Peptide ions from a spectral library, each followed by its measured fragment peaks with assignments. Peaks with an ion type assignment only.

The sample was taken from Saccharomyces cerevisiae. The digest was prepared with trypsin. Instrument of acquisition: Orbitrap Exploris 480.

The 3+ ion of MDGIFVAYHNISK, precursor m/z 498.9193
104.053 27 imm M
110.072 25 imm H
120.081 100 imm F
129.102 35 y1-H2O+
130.087 35 y1-NH3+
136.076 14 imm Y
147.113 50 y1+
219.081 8 a2+
234.145 6 y2+
247.076 9 b2+
286.142 11 internal DGI
318.182 6 internal GIF
372.168 5 internal AYH
486.209 10 internal AYHN
598.333 11 y5+
761.396 7 y6+
832.435 22 y7+
931.506 8 y8+
P(correct): 99%

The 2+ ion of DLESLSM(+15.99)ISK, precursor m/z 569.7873
129.103 28 y1-H2O+
147.113 20 y1+
201.124 100 a2+
216.134 10 y2-H2O+
229.118 22 b2+
581.298 15 y5+
630.387 9 y6-CH4SO+
694.390 9 y6+
717.412 13 y7-CH4SO+
781.410 23 y7+
846.456 18 y8-CH4SO+
910.463 14 y8+
P(correct): 99%

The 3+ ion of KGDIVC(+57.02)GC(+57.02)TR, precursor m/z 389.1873
133.043 59 imm C(cam)
169.097 21 b2-NH3+
175.119 54 y1+
186.124 6 b2+
259.139 9 y2-NH3+
276.167 20 y2+
283.140 16 b3-H2O+
301.151 28 b3+
378.093 8 internal C(+57.02)GC(+57.02)
386.241 26 a4+
396.221 8 b4-H2O+
414.236 82 b4+
436.198 23 y3+
485.310 25 a5+
493.218 100 y4+
513.306 23 b5+
653.250 98 y5+
P(correct): 99%